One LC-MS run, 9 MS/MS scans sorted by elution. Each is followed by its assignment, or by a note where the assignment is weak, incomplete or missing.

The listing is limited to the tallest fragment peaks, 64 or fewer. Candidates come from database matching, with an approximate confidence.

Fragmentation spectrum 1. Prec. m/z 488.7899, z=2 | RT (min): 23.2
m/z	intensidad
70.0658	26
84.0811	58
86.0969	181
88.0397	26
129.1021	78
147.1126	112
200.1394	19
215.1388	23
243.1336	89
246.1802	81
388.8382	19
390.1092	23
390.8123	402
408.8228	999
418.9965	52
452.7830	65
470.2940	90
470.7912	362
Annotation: no ion series assigned
Possible peptides: not identified

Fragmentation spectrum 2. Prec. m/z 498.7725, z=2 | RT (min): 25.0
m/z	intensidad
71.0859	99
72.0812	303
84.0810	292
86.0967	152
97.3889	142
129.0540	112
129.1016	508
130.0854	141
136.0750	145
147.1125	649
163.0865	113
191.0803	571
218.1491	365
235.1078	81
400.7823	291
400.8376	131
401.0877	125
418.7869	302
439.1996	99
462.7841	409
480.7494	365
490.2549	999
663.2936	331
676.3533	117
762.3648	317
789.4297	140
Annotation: no ion series assigned
Possible peptides: unknown

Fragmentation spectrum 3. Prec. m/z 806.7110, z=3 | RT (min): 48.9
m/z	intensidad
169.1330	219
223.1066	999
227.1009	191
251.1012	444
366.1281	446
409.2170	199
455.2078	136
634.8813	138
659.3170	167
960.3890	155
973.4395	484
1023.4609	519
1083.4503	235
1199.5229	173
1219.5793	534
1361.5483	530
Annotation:
y8: 1023.46
y10: 1219.58
b8: 973.44
b10: 1199.52
Possible peptides:
- KLQNNEMDPEPVEEFQDDIK 0.60

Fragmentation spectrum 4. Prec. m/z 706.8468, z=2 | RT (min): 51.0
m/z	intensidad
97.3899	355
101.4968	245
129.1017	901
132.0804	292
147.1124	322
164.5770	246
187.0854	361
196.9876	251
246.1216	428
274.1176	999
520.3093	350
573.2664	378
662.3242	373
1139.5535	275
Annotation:
y1: 147.11
y4: 520.31
y10: 1139.55
b2: 274.12
y1-H2O: 129.10
a2: 246.12
Possible peptides:
- SWFEGGQTPIYK 0.60

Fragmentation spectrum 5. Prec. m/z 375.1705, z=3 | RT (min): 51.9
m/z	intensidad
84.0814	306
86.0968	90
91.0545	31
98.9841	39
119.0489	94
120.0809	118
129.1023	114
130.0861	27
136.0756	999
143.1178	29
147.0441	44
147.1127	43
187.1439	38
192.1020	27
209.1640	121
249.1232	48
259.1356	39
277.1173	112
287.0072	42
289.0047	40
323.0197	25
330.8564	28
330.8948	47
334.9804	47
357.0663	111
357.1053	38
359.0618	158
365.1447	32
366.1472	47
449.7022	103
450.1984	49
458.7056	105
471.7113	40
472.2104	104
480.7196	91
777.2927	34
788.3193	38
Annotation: no ion series assigned
Possible peptides: no reliable match

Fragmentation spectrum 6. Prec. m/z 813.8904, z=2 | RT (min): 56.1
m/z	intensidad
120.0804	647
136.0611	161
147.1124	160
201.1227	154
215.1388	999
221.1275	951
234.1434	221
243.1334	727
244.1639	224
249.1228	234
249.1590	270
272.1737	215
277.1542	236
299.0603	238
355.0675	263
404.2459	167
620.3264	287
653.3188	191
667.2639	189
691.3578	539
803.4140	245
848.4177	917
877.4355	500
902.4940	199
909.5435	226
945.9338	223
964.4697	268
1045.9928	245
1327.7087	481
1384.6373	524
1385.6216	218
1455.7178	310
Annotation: no ion series assigned
Possible peptides: not identified

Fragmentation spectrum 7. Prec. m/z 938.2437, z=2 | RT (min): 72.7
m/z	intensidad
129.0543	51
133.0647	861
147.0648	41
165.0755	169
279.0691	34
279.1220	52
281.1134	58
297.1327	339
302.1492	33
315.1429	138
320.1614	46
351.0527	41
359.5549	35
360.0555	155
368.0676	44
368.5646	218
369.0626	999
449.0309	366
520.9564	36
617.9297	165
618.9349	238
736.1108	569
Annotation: no ion series assigned
Possible peptides: no peptide assigned

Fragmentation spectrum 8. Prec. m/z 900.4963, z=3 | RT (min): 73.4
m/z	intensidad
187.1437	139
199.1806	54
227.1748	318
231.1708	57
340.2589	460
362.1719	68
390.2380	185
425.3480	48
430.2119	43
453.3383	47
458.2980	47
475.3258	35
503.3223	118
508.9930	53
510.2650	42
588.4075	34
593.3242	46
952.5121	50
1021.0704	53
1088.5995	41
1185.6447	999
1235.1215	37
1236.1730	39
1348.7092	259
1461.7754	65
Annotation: no ion series assigned
Possible peptides: unidentified

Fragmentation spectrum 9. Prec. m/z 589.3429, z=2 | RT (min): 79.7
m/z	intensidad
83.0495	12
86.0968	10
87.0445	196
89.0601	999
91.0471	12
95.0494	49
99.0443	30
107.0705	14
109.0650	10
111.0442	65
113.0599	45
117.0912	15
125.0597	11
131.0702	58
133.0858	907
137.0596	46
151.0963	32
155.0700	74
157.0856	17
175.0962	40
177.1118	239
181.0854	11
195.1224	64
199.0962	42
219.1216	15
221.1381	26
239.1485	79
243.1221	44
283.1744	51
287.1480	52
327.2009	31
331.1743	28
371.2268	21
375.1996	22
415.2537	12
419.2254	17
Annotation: no ion series assigned
Possible peptides: not identified

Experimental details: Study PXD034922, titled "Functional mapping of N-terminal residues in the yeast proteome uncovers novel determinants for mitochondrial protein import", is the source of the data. Sample: Saccharomyces cerevisiae. IgG affinity purification of protein A-tagged NAT subunits with ribosomes; overnight trypsin digestion; nanoLC C18 50 cm column, 98 min gradient; Q Exactive Plus, positive mode, Top20 data-dependent HCD. Recorded for this sample: strain: BY4741; material: cells; genotype: MAK3-protein A tagged; treatment: bait Mak3p (NatC); extract: IgG affinity purification of translating ribosomes (sel-TRAP). The protease used was trypsin. The method of fragmentation was HCD.